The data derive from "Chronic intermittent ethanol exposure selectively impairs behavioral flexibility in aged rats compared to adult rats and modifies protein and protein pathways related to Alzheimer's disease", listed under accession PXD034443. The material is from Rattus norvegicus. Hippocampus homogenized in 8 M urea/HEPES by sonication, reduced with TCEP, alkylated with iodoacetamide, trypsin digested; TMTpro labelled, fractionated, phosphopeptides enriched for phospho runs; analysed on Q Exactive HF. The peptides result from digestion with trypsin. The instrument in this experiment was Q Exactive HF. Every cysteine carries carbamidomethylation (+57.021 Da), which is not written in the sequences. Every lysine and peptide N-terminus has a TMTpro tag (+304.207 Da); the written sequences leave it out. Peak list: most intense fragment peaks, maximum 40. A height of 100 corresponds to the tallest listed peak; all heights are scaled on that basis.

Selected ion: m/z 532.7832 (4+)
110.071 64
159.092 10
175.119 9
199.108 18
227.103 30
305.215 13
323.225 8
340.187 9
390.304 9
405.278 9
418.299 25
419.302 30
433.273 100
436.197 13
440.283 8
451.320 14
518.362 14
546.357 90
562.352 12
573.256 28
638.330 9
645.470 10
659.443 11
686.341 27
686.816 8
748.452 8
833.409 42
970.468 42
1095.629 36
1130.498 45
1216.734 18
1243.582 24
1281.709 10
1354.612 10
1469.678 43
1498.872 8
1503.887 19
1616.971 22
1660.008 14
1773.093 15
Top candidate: QLLPEICHFLHTCR
Match probability: 99%
Modifications: only the fixed ones
Elemental formula: C88[13C]7H151N25[15N]2O24S2
Calculated mass: 2127.1042 Da
Error: -0.2 ppm
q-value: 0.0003
From protein: Neurofibromin (Nf1, P97526)
Position in protein: 112-125
Residues the ladder does not order: T12-C13
Matched peaks:
110.071 64 immonium H
159.092 10 n/a
175.119 9 y1
199.108 18 internal PE-CO
227.103 30 internal PE
305.215 13 tag ion
323.225 8 n/a
340.187 9 internal LPE
390.304 9 n/a
405.278 9 a1
418.299 25 n/a
419.302 30 n/a
433.273 100 b1
436.197 13 y3
440.283 8 n/a
451.320 14 n/a
518.362 14 a2
546.357 90 b2
562.352 12 n/a
573.256 28 y4
638.330 9 n/a
645.470 10 n/a
659.443 11 b3
686.341 27 y5
686.816 8 y10 2+
748.452 8 n/a
833.409 42 y6
970.468 42 y7
1095.629 36 n/a
1130.498 45 y8
1216.734 18 n/a
1243.582 24 y9
1281.709 10 n/a
1354.612 10 y10-H2O
1469.678 43 y11
1498.872 8 n/a
1503.887 19 n/a
1616.971 22 n/a
1660.008 14 n/a
1773.093 15 n/a